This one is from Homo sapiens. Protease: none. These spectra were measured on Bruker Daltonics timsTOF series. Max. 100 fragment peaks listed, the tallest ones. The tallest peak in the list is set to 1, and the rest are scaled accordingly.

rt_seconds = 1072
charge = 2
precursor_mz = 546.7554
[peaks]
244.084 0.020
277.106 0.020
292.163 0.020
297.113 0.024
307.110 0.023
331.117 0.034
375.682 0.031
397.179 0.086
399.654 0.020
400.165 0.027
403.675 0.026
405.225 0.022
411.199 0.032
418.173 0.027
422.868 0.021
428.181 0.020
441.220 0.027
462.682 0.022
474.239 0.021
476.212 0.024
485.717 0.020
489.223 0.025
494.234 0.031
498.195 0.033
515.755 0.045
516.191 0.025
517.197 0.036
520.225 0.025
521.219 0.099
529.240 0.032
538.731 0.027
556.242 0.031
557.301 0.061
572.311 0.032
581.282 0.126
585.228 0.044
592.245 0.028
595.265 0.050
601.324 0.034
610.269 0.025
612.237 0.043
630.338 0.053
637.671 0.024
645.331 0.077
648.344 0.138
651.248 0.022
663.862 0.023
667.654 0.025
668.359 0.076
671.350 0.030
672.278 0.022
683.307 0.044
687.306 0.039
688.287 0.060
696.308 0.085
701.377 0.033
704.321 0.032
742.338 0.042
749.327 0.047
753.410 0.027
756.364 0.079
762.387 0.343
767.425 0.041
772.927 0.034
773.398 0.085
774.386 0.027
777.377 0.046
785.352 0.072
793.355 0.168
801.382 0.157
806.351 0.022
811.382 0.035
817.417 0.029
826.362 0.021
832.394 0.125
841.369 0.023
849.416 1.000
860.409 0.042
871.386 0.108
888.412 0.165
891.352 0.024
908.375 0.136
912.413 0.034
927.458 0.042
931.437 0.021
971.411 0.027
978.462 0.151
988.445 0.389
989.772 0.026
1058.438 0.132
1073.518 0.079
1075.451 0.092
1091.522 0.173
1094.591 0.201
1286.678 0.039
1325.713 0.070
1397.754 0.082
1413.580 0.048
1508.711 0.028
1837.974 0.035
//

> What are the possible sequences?
NESNSRISW - 0.99

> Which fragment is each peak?
648.344: y5; 762.387: y6; 849.416: y7; 978.462: y8; 801.382: b7; 888.412: b8; 630.338: y5-H2O; 832.394: y7-NH3; 871.386: b8-NH3; 860.409: a8

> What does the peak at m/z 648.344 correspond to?
At m/z 648.344: y5, corresponding to the last 5 residues (SRISW), charge 1+.